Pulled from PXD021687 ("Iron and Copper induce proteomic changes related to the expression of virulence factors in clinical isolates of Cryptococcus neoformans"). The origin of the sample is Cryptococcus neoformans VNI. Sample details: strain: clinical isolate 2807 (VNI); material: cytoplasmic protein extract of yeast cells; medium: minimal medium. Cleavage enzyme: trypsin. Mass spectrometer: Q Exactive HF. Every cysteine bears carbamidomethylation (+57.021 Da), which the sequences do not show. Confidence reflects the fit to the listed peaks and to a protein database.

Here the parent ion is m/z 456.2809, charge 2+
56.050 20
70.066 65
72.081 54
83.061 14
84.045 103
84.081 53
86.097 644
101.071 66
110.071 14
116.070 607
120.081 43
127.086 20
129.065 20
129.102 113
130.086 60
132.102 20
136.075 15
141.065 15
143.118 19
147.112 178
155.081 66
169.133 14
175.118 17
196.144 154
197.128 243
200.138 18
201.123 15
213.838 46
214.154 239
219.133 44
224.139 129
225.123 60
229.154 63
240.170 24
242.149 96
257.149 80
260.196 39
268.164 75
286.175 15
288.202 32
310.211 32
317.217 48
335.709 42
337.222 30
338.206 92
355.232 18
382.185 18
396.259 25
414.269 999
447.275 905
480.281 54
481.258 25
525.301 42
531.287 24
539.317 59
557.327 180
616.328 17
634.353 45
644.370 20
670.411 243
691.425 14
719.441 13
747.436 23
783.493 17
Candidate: QLLE[Methyl]PGLK
Certainty: 90%
Mods: methylation on E4
Matched intensity: 75%
Backbone bonds with an ion: 7 of 7
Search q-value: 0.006
Stretches of unproven order: none
Fragment assignments:
  414.269 y4
  447.275 parent-H2O(2+)
  86.097 imm L/I
  670.411 y6
  214.154 a2
  557.327 y5
  147.112 y1
  224.139 b2-H2O
  129.102 y1-H2O
  84.045 imm Q-NH3
  242.149 b2
  338.206 b3-NH3
  257.149 internal LE[Methyl]
  268.164 internal PGL
  101.071 a1
  155.081 internal PG
  70.066 imm P
  229.154 internal LE[Methyl]-CO
  225.123 b2-NH3
  130.086 y1-NH3
  539.317 y5-H2O
  480.281 b4-H2O
  84.081 imm K-NH3
  317.217 y3
  634.353 b6-H2O
  335.709 y6(2+)
  260.196 y2
  337.222 b3-H2O
  481.258 b4-NH3
  396.259 y4-H2O
  747.436 b7-H2O
  127.086 internal PG-CO
  355.232 b3
  783.493 y7